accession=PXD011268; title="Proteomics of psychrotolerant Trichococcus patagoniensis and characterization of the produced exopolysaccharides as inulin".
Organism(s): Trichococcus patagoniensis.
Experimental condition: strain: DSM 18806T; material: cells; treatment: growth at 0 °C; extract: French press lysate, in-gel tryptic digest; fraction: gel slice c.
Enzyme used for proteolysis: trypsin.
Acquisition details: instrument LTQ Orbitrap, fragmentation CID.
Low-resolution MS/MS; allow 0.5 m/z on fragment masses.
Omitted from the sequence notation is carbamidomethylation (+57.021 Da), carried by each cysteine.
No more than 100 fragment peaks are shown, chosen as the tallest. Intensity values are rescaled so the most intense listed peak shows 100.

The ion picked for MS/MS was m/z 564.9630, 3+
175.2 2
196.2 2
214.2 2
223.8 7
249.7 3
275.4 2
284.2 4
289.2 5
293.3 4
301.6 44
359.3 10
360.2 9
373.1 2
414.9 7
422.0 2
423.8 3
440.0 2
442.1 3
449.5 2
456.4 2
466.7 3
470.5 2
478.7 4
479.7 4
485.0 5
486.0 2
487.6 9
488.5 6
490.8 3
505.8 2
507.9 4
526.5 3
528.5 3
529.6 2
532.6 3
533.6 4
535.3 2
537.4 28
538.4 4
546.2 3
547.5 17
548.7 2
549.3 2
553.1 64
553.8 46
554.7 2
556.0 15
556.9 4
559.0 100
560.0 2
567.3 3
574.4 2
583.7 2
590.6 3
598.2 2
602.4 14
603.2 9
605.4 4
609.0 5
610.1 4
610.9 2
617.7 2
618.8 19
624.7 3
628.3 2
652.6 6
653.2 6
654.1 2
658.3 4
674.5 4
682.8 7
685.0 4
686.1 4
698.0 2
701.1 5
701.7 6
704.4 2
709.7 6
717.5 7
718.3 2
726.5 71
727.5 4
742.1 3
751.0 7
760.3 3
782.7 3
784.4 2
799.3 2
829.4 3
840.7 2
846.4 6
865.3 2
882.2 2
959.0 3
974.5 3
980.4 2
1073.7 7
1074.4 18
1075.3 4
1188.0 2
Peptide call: QLSQYVKEDNKANR 99%
Mods: none | Elemental formula: C71H117N23O25 | Explained intensity: 36% | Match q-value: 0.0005 | Protein's organism: Trichococcus patagoniensis
Fragment annotation: 175.2 is y1 | 214.2 is a2 | 289.2 is y2 | 359.3 is y6++ | 487.6 is y8++ | 537.4 is y9++ or b9-H2O++ | 559.0 is parent-H2O+++ | 602.4 is y5 | 603.2 is b10++ or b5-NH3 | 618.8 is y10++ | 726.5 is y12++ | 846.4 is y7 | 974.5 is y8